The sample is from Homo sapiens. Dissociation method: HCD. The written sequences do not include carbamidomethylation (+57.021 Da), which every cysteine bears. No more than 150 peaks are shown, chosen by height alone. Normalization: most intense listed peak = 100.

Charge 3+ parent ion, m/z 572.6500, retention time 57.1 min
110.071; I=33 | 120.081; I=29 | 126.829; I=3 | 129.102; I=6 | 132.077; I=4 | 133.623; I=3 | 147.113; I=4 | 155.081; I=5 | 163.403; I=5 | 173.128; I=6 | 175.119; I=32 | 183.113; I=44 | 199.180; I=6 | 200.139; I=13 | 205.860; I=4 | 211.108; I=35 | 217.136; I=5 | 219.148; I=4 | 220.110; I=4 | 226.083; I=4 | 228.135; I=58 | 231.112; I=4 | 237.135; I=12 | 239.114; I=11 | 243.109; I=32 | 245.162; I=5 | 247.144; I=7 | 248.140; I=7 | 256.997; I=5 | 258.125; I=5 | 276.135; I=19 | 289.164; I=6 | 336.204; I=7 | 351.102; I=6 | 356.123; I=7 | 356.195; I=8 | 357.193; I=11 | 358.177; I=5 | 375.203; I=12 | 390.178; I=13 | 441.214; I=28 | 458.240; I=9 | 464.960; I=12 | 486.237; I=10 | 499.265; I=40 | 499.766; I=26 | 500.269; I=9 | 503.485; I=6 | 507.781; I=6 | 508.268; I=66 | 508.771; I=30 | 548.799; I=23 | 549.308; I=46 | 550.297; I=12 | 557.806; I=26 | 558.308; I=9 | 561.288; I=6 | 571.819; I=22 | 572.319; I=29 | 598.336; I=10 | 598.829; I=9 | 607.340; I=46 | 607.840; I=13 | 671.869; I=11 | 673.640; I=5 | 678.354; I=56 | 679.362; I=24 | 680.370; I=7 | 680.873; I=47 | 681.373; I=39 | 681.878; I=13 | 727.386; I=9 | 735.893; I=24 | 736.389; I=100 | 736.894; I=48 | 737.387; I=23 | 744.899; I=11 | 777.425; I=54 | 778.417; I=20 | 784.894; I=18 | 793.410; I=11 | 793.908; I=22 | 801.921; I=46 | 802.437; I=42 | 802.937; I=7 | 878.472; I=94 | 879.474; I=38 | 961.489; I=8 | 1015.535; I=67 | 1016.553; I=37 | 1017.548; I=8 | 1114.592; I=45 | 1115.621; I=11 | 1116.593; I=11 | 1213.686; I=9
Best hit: LNQFVVHTVQ(+0.98)FLNR
Probability correct: 80%
Other candidates: LNQFVVHTVQFLN(+0.98)R (10%)
Neutral mass: 1714.928 Da
Identified fragments under the best match:
736.389  y12-NH3^2
878.472  y7
1015.535  y8
508.268  y8^2
228.135  b2
678.354  y5
777.425  y6
736.894  y12-NH3^2 isotope
680.873  y11^2
607.340  y10^2
549.308  y4
801.921  y13^2
1114.592  y9
499.265  y8-H2O^2
681.373  y11^2 isotope
879.474  y7 isotope
211.108  b2-NH3
110.071  immonium H
243.109  int(NQ)
175.119  y1
508.771  y8^2 isotope
120.081  immonium F
499.766  y8-H2O^2 isotope
557.806  y9^2
735.893  y12-H2O^2
679.362  y5 isotope
548.799  y9-H2O^2
276.135  int(QF)
200.139  a2
681.878  y11^2 2nd isotope
607.840  y10^2 isotope
390.178  int(NQF)
237.135  int(VH)
375.203  int(QFV)
744.899  y12^2
239.114  int(HT)
793.410  y13-NH3^2
671.869  y11-H2O^2
598.336  y10-H2O^2
486.237  b4-NH3
500.269  y8-H2O^2 2nd isotope
1213.686  y10
558.308  y9^2 isotope
598.829  y10-NH3^2
356.195  b3
248.140  int(QF-CO)
247.144  int(FV)
336.204  int(VVH)
680.370  y5 2nd isotope
289.164  y2
219.148  int(FV-CO)